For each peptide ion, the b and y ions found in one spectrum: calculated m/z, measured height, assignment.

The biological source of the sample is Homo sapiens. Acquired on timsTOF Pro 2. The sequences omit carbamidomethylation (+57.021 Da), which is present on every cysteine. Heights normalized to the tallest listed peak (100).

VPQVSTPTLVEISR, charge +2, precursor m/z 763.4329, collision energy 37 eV
1426.790/26 "y13"
1329.737/8 "y12"
1201.679/65 "y11"
1102.610/50 "y10"
1015.578/99 "y9"
914.531/82 "y8"
817.478/30 "y7"
810.436/20 "b8"
612.335/8 "b6"
511.287/41 "b5"
504.278/50 "y4"
424.255/39 "b4"
325.187/100 "b3"

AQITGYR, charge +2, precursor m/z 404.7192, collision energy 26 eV
737.394/5 "y6"
609.336/100 "y5"
496.251/60 "y4"
395.204/16 "y3"
338.182/2 "y2"

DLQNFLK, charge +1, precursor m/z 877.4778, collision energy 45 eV
731.372/62 "b6"
649.367/58 "y5"
618.288/100 "b5"
521.308/37 "y4"
471.220/39 "b4"
407.265/50 "y3"
357.177/21 "b3"
229.118/70 "b2"

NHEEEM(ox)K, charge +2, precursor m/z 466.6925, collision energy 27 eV
786.272/51 "b6"
681.276/78 "y5"
639.237/74 "b5"
552.233/67 "y4"
510.194/28 "b4"
381.152/94 "b3"
294.148/100 "y2"
252.109/49 "b2"

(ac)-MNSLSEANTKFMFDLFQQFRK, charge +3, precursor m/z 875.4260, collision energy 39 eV
1658.719/18 "b14"
1506.756/33 "y11"
1396.624/7 "b12"
1359.688/29 "y10"
1265.583/43 "b11"
1239.583/35 "b20^2+"
1228.647/16 "y9"
1226.110/7 "y20^2+"
1169.089/40 "y19^2+"
1161.532/43 "b19^2+"
1125.572/71 "y18^2+"
1087.998/50 "b18^2+"
1081.579/44 "y8"
1069.030/100 "y17^2+"
1025.514/48 "y16^2+"
966.552/39 "y7"
960.993/49 "y15^2+"
959.939/83 "b16^2+"
925.475/74 "y14^2+"
868.453/59 "y13^2+"
853.468/38 "y6"
817.929/51 "y12^2+"
775.329/43 "b7"
706.399/33 "y5"
704.292/32 "b6"
633.295/45 "b11^2+"
614.827/76 "y9^2+"
578.341/44 "y4"
575.249/55 "b5"
541.293/66 "y8^2+"
488.217/71 "b4"
483.780/57 "y7^2+"
450.282/41 "y3"
427.238/56 "y6^2+"
375.133/79 "b3"
288.101/37 "b2"

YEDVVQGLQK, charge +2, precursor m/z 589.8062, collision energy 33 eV
1015.542/25 "y9"
904.441/2 "b8"
886.499/100 "y8"
791.357/10 "b7"
771.472/29 "y7"
734.336/15 "b6"
672.404/30 "y6"
606.277/11 "b5"
573.336/24 "y5"
507.209/35 "b4"
445.277/28 "y4"
408.140/45 "b3"
388.255/16 "y3"
293.113/44 "b2"
275.171/16 "y2"

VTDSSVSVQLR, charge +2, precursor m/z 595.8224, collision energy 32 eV
1091.569/53 "y10"
1016.526/36 "b10"
990.521/90 "y9"
903.442/21 "b9"
875.495/54 "y8"
788.462/74 "y7"
701.430/66 "y6"
676.315/29 "b7"
602.362/100 "y5"
589.283/36 "b6"
515.330/72 "y4"
490.214/30 "b5"
416.262/34 "y3"
403.182/10 "b4"
316.150/39 "b3"
288.203/23 "y2"

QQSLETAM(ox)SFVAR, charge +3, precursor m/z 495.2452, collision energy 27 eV
992.435/15 "b9"
898.445/23 "y8"
797.397/55 "y7"
758.368/15 "b7"
726.360/56 "y6"
687.331/13 "b6"
586.283/41 "b5"
579.325/100 "y5"
514.247/45 "y9^2+"
492.293/50 "y4"
457.241/28 "b4"
399.202/45 "y7^2+"
363.684/62 "y6^2+"
345.224/72 "y3"
344.156/37 "b3"
257.124/58 "b2"